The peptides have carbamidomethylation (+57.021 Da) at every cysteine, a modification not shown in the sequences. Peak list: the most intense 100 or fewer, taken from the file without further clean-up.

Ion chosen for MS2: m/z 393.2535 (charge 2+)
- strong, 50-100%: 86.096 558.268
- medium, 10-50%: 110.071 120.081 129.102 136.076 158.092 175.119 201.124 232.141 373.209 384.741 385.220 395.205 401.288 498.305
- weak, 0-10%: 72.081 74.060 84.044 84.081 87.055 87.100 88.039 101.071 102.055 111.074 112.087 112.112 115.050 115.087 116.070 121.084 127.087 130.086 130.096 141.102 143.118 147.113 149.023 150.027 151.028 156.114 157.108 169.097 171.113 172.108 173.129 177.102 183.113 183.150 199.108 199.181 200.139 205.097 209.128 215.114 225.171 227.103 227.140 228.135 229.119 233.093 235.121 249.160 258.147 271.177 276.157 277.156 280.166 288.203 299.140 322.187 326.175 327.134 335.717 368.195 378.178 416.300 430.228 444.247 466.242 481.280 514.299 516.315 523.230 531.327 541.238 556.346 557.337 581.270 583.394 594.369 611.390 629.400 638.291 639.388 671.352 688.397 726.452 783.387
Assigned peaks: [(84.081, "imm(K-NH3)"), (86.096, "imm(L/I)"), (87.055, "imm(N)"), (87.100, "imm(L/I) isotope"), (112.087, "imm(R-NH3)"), (157.108, "y1-H2O+"), (158.092, "y1-NH3+"), (175.119, "y1+"), (271.177, "y2-NH3+"), (288.203, "y2+"), (368.195, "b4-NH3+"), (384.741, "precursor-NH3++"), (385.220, "b4+"), (401.288, "y3+"), (481.280, "b5-NH3+"), (498.305, "b5+"), (583.394, "a6+"), (611.390, "b6+")]
Candidate: KNAALIR (tentative)
Observed mass: 784.492 Da

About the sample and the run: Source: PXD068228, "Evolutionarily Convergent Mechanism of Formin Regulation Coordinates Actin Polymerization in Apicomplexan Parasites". The sample was sourced from Toxoplasma gondii ME49. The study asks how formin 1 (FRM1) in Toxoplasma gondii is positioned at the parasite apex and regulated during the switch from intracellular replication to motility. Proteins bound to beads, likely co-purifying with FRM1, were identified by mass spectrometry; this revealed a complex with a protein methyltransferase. Recorded for this sample: strain: ME49; extract: in-gel tryptic digest. Proteins were proteolysed with trypsin. Acquisition instrument: Orbitrap Eclipse.